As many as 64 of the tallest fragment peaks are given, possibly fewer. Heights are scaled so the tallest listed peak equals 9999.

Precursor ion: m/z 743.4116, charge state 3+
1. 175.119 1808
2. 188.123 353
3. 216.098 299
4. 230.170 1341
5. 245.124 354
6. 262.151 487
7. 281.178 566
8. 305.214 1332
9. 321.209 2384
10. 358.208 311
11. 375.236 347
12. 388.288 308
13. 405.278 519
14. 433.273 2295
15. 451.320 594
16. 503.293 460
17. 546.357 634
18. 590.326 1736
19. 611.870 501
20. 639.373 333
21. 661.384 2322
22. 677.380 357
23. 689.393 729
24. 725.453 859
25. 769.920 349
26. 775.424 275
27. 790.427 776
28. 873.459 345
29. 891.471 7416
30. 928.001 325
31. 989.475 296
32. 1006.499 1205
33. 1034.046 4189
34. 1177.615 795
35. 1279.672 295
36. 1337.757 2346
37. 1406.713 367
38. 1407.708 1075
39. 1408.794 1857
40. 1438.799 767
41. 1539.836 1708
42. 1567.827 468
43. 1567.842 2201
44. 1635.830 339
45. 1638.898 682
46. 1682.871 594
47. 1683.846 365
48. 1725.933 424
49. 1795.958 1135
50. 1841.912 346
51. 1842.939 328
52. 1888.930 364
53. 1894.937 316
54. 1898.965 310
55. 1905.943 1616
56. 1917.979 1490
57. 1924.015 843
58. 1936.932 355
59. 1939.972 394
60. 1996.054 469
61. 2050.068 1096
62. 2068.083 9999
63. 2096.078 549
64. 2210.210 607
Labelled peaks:
175.119: y(1)
262.151: y(2)
375.236: y(3)
188.123: y(3)(2+)
503.293: y(4)
590.326: y(5)
689.393: y(6)
891.471: y(8)
1006.499: y(9)
1438.799: y(10)
1567.842: y(11)
1682.871: y(12)
1795.958: y(13)
433.273: b(1)
546.357: b(2)
661.384: b(3)
790.427: b(4)
611.870: b(5)(2+)
1337.757: b(6)
1408.794: b(7)
1539.836: b(8)
1638.898: b(9)
1725.933: b(10)
245.124: y(2)-NH3
358.208: y(3)-NH3
873.459: y(8)-H2O
989.475: y(9)-NH3
775.424: y(11)-H2O(2+)
405.278: a(1)
216.098: SQ internal
677.380: DEK(+304.21) internal
305.214: whole tag
Suggested sequence: (+304.21)-QLDEK(+304.21)DAMVSQLSR - very high
Monoisotopic mass: 2227.2128 Da
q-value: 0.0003
From protein: Myosin-4 (Myh4, Q5SX39)

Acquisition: Source organism: Mus musculus. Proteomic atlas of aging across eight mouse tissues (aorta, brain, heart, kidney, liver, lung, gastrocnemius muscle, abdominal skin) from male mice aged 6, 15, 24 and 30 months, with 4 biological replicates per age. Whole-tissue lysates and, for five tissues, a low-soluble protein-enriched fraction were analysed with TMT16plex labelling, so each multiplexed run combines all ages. Sample details: strain: C57BL/6J; genotype: wild type; mixed in run: ages 6, 15, 24 and 30 months. Digestion: trypsin. The mass spectrometer was Orbitrap Fusion Lumos.